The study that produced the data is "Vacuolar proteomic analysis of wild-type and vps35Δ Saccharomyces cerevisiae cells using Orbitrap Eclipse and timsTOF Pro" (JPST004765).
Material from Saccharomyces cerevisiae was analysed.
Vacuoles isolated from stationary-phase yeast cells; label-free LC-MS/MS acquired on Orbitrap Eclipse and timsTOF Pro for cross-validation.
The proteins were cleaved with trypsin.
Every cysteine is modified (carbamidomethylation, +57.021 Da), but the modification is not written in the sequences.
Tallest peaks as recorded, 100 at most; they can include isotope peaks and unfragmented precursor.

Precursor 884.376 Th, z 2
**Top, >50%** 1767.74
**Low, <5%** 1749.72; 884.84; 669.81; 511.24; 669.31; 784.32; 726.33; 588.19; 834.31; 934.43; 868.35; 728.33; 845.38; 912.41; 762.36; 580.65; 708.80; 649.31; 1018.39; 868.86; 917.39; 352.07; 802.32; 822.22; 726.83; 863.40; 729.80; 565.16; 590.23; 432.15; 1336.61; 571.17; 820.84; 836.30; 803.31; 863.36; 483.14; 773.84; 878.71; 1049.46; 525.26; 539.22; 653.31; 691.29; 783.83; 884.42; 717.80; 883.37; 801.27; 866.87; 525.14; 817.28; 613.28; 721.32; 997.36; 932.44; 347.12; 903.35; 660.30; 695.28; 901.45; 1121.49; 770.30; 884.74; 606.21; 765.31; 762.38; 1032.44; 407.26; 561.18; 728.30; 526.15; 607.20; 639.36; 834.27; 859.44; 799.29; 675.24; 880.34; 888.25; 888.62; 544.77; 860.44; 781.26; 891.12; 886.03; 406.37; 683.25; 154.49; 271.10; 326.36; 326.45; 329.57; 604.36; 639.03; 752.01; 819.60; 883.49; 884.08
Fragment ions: 1767.74 (p), 511.24 (y4), 726.33 (y13^2), 588.19 (b6-H2O), 834.31 (b8), 934.43 (y8), 845.38 (y7-H2O), 762.36 (y6), 917.39 (y8-NH3), 802.32 (b15-H2O^2), 726.83 (y13^2 isotope), 863.40 (y7), 729.80 (b14^2), 1336.61 (y12), 1049.46 (y9), 783.83 (y14^2), 717.80 (y13-NH3^2), 817.28 (b8-NH3), 660.30 (y12-NH3^2), 606.21 (b6), 1032.44 (y9-NH3), 607.20 (b6 isotope)
Putative IDs: {"SNDDSSLDATNHNSYK": "60%"}
Measured neutral mass: 1766.737 Da